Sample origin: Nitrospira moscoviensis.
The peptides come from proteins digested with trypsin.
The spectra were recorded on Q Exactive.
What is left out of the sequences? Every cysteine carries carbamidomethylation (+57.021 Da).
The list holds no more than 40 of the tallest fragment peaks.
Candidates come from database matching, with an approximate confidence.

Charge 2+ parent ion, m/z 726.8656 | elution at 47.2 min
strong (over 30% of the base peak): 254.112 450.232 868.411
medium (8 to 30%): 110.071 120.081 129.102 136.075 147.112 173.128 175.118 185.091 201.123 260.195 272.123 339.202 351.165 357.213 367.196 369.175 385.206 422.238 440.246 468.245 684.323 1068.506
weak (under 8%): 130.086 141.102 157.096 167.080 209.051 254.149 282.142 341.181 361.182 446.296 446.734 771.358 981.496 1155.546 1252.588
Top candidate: SIPSSLPSPPEGER, probability 0.99
Elemental formula: C62H101N17O23
Calculated monoisotopic mass: 1451.7256 Da
Source protein: Bifunctional Phosphomannomutase/phosphoglucomutase (manB, A0A0K2GFY5)
Residues: 462-475
Taxon: Nitrospira moscoviensis
Measured neutral mass: 1451.717 Da
Residues the ladder does not order: S1-I2, P9-E11, G12-E13
Fragment matches: 173.128 is a2, 175.118 is y1, 201.123 is b2, 254.112 is internal-PSS-H2O, 272.123 is internal-PSS, 282.142 is internal-PSP, 357.213 is a4, 361.182 is y3, 367.196 is b4-H2O, 385.206 is b4, 684.323 is y6, 771.358 is y7, 868.411 is y8, 981.496 is y9, 1155.546 is y11